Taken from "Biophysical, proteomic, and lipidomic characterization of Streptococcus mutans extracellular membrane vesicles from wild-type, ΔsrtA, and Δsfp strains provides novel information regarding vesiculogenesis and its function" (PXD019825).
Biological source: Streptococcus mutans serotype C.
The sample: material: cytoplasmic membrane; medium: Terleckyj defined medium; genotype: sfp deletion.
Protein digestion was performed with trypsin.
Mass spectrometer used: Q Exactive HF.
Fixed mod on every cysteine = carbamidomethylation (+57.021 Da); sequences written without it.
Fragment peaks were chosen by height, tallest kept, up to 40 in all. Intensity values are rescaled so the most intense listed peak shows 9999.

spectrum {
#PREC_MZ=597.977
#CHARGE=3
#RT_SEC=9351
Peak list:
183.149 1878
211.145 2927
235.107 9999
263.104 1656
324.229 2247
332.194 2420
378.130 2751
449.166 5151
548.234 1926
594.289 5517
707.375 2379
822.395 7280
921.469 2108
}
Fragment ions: 183.15 int. PL-CO | 211.15 int. PL | 235.11 a2 | 263.10 b2 | 324.23 int. PLL | 332.19 y3 | 378.13 b3 | 449.17 b4 | 548.23 b5 | 594.29 y5 | 707.38 y6 | 822.40 y7 | 921.47 y8
Match: DFDAVPLLVDIFDQGK 99%
Mods: none
Chemical formula: C83H126N18O26
Share of listed intensity explained: 100%
Bond coverage: 9 of 15
From protein: Nicotinate phosphoribosyltransferase (IGS65_005590, A0AAX1K0Z5)
Species: Streptococcus mutans
Order not shown by the fragments: D1-F2, P6-L8, F12-D13, Q14-K16